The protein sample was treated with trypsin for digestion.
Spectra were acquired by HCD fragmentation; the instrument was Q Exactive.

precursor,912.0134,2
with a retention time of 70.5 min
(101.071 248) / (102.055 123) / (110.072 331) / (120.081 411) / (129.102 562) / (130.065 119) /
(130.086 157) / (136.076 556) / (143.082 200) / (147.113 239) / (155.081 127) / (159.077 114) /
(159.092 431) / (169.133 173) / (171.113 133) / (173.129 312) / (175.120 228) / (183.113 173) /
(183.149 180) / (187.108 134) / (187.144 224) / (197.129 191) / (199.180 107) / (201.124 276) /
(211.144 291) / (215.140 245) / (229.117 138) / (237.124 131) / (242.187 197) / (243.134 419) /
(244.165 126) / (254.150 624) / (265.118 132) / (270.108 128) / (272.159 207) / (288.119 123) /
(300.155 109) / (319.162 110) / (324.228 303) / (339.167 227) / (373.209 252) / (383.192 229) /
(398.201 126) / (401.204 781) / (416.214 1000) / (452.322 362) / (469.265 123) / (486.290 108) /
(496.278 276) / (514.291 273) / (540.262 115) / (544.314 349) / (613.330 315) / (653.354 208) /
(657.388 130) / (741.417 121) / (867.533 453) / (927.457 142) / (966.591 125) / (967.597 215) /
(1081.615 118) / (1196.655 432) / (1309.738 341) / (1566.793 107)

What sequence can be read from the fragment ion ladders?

At charge 2+, a precursor m/z of 912.0134 gives a neutral mass of 1822.012 Da.

y series, C-terminal end first, starting from the mass of water plus a proton (19.018):
y1 147.113: +128.095 = K
y3 319.162: +172.049 = a mass that would fit D + G
y4 416.214: +97.052 = P
y5 544.314: +128.100 = K
y6 657.388: +113.074 = L/I
y8 867.533: +210.145 = a mass that would fit L/I + P
y9 966.591: +99.058 = V
y10 1081.615: +115.024 = D
y11 1196.655: +115.040 = maybe D
y12 1309.738: +113.083 = L/I
Step from the last y ion to MH+: 513.28 = a gap of unknown composition

Start at 1.007 (a proton) and follow the b series from the N-terminus:
b2 159.077: +158.070 = a mass that would fit A + S, or G + T
b3 272.159: +113.082 = L/I
b4 401.204: +129.045 = E
b5 514.291: +113.087 = L/I

So far the sequence reads [158.070]LELL[115.040]DV[210.145]LKP[172.049]K, with masses in place of the unread parts. Any L could be I.

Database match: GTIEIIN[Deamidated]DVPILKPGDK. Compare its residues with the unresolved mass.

The gap of 158.070 is GT, calculated 158.069.
The gap of 115.040 is N[Deamidated], calculated 115.027.
The gap of 210.145 is PI, calculated 210.137.
The gap of 172.049 is GD, calculated 172.048.
Total: 1822.009 Da calculated, 1822.012 Da from the precursor.

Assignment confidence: 98%
Fragment matches:
- 416.214: y4
- 401.204: b4
- 254.150: b3-H2O
- 129.102: y1-H2O
- 867.533: y8
- 1196.655: y11
- 452.322: int. PILK
- 544.314: y5
- 1309.738: y12
- 324.228: int. PIL
- 496.278: b5-H2O
- 514.291: b5
- 373.209: a4
- 147.113: y1
- 383.192: b4-H2O
- 272.159: b3
- 130.086: y1-NH3
- 657.388: y6
- 270.108: int. PGD
- 244.165: a3
- 398.201: y4-H2O
- 966.591: y9
- 102.055: imm. E
- 1081.615: y10
- 159.077: b2
- 319.162: y3
- 486.290: a5